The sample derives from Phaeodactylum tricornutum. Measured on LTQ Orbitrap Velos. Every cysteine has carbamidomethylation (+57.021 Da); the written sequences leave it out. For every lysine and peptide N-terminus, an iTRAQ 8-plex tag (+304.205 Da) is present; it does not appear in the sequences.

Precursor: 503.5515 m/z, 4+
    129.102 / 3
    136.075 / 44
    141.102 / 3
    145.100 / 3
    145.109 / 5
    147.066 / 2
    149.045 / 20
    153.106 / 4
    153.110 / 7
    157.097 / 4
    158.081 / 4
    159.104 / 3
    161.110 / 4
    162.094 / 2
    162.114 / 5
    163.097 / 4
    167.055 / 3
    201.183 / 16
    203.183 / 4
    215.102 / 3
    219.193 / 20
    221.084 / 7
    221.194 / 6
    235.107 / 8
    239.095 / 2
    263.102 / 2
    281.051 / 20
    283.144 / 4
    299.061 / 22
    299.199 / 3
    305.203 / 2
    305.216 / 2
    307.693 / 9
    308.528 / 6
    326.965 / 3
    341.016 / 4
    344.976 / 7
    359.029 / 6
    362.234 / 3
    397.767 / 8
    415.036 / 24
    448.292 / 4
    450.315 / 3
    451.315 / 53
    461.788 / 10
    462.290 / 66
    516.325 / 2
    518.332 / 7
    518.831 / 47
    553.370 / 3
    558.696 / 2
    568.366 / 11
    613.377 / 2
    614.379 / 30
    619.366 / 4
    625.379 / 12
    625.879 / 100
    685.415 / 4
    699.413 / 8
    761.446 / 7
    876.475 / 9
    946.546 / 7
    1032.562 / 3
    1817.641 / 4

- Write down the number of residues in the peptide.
  It has 9 residues.

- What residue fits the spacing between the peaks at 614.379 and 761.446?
  For a gap of 147.067, the match is phenylalanine (F), with residue mass 147.068.

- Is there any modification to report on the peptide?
  Modifications to report: none.

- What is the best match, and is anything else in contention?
  1) GKELVDFYK (99%)

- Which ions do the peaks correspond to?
  imm(Y) = 136.075; internal VD = 215.102; internal DF-CO = 235.107; internal DF = 263.102; cleaved tag = 305.216; y2++ = 307.693; b1 = 362.234; b2++ = 397.767; y1 = 451.315; b3++ = 462.290; b4++ = 518.831; b5++ = 568.366; y2 = 614.379; b6++ = 625.879; b7++ = 699.413; y3 = 761.446; y4 = 876.475

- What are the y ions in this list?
  y1, y2, y3 and y4.